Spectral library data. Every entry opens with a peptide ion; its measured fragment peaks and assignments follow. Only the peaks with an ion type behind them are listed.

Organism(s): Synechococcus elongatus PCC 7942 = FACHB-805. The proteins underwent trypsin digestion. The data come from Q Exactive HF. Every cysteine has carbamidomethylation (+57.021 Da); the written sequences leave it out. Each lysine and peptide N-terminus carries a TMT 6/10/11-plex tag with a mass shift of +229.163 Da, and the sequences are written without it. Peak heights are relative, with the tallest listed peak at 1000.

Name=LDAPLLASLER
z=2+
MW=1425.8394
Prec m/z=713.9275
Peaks
#1 112.087, 109 [imm R-NH3]
#2 158.093, 210 [y1-NH3]
#3 175.119, 774 [y1]
#4 230.170, 1000 [whole tag]
#5 287.135, 61 [y2-NH3]
#6 315.260, 161 [a1]
#7 343.255, 240 [b1]
#8 458.282, 448 [b2]
#9 529.319, 179 [b3]
#10 739.455, 221 [b5]
#11 898.536, 94 [y8]
#12 969.573, 245 [y9]
#13 970.576, 255 [y9 M+1]
#14 1084.603, 65 [y10]
#15 1085.605, 84 [y10 M+1]
Estimated probability: 0.99

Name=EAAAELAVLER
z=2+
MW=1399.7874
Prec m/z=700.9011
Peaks
#1 112.087, 110 [imm R-NH3]
#2 158.093, 144 [y1-NH3]
#3 175.119, 1000 [y1]
#4 230.170, 984 [whole tag]
#5 287.135, 98 [y2-NH3]
#6 304.161, 358 [y2]
#7 331.219, 180 [a1]
#8 359.213, 352 [b1]
#9 400.219, 97 [y3-NH3]
#10 402.255, 70 [a2]
#11 430.249, 159 [b2]
#12 501.287, 200 [b3]
#13 572.325, 191 [b4]
#14 587.351, 66 [y5]
#15 814.451, 269 [b6]
#16 829.478, 57 [y7]
#17 885.488, 444 [b7]
#18 900.515, 107 [y8]
#19 971.551, 112 [y9]
#20 984.556, 139 [b8]
#21 1042.588, 277 [y10]
Estimated probability: 0.99